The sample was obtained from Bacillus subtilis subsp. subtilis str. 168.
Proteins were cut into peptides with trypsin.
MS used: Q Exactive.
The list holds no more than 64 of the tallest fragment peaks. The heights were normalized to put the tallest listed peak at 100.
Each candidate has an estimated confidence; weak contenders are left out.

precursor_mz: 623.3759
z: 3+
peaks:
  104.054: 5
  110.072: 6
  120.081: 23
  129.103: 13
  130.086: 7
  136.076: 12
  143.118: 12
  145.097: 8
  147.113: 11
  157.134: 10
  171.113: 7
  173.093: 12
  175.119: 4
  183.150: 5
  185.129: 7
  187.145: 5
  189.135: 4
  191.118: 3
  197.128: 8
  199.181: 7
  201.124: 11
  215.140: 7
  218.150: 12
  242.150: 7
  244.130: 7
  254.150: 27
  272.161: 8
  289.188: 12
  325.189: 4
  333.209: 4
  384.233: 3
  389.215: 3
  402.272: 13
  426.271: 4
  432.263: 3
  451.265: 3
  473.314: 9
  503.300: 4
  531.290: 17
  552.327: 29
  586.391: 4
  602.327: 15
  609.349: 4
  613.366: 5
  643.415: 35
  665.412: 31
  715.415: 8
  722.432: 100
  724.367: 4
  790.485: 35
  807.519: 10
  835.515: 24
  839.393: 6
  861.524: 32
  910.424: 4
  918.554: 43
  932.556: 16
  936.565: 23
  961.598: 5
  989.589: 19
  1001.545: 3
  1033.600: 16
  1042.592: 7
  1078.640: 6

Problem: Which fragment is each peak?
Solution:
m/z 147.113: y1 +K
m/z 218.150: y2 +A
m/z 289.188: y3 +A
m/z 145.097: y3²⁺
m/z 402.272: y4 +L
m/z 473.314: y5 +A
m/z 586.391: y6 +L
m/z 643.415: y7 +G
m/z 790.485: y8 +F
m/z 861.524: y9 +A
m/z 932.556: y10 +A
m/z 1033.600: y11 +T
m/z 384.233: b4
m/z 552.327: b6 +PA
m/z 665.412: b7 +I
m/z 333.209: b7²⁺
m/z 722.432: b8 +G
m/z 835.515: b9 +I
m/z 936.565: b10 +T
m/z 1078.640: b12 +AA
m/z 129.103: y1-H2O
m/z 130.086: y1-NH3
m/z 201.124: y2-NH3
m/z 272.161: y3-NH3
m/z 918.554: b10-H2O
m/z 989.589: b11-H2O
m/z 807.519: a9
m/z 143.118: IG-CO internal
m/z 157.134: AI-CO internal
m/z 171.113: IG internal
m/z 173.093: TA internal
m/z 185.129: AI internal
m/z 187.145: IT-CO internal
m/z 197.128: IT-H2O internal
m/z 215.140: IT internal
m/z 242.150: AIG internal
m/z 244.130: TAA internal
m/z 120.081: imm. F

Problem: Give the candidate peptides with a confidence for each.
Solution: VRGAPAIGITAAFGLALAAK
Assignment confidence: 0.99
Close rivals: none